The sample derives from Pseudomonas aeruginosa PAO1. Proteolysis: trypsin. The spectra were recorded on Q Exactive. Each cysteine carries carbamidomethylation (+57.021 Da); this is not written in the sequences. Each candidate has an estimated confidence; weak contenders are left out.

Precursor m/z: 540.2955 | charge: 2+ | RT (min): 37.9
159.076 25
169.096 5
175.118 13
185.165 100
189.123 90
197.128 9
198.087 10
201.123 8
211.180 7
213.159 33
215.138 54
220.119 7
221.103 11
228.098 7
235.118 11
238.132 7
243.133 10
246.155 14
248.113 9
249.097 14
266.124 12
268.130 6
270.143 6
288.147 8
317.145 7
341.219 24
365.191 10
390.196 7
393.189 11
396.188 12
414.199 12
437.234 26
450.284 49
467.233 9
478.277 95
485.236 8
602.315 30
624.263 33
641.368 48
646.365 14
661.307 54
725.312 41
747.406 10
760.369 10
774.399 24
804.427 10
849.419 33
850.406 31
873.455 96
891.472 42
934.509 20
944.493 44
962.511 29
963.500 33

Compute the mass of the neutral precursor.
The neutral mass is 1078.576 Da, from (m/z − 1.00728) × 2.

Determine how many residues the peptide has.
It has 11 residues.

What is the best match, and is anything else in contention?
LVQHPATGSAV
Estimated probability: 99%

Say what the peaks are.
  159.076 internal TG
  169.096 internal PA
  185.165 a2
  189.123 y2
  213.159 b2
  235.118 internal HP
  238.132 internal QH-CO
  266.124 internal QH
  270.143 internal PAT
  317.145 internal ATGS
  341.219 b3
  365.191 internal VQH
  414.199 internal PATGS
  437.234 b9-H2O^2
  450.284 a4
  478.277 b4
  485.236 internal PATGSA
  602.315 y7
  646.365 b6
  747.406 b7
  804.427 b8
  849.419 y9-H2O
  850.406 y9-NH3
  873.455 b9-H2O
  891.472 b9
  934.509 a10
  944.493 b10-H2O
  962.511 b10

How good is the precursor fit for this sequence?
Against the calculated m/z of 540.2958, the error is -0.6 ppm.

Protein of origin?
Antiactivator FleN (fleN, G3XD64), residues 270 to 280.